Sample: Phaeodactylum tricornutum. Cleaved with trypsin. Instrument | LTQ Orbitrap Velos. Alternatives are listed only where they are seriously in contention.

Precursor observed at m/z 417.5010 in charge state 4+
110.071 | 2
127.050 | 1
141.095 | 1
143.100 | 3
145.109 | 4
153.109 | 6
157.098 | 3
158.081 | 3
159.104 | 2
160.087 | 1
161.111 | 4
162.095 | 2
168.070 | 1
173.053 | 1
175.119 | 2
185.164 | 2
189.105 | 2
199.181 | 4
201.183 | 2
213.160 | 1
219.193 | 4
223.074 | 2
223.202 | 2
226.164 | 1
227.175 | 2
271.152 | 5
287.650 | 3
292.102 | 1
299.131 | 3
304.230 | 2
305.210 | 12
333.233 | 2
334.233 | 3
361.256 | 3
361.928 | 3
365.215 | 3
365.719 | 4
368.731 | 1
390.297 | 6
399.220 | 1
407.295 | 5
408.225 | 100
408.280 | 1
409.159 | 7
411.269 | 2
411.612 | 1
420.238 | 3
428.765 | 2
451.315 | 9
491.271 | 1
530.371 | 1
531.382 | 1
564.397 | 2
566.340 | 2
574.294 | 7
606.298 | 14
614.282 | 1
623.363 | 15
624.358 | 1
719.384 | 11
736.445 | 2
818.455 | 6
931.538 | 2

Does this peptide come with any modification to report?
The answer is yes: an iTRAQ 8-plex tag on the N-terminus and an iTRAQ 8-plex tag on K10.

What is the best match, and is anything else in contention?
(itraq8)-DADIVLIGDK(itraq8) - secure

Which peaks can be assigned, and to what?
ion	m/z
y(1)²⁺	226.164
intact tag	305.210
y(4)²⁺	368.731
int ADIV	399.220
b(1)	420.238
y(1)	451.315
b(2)	491.271
y(2)	566.340
b(3)	606.298
y(3)	623.363
b(4)	719.384
y(4)	736.445
b(5)	818.455
b(6)	931.538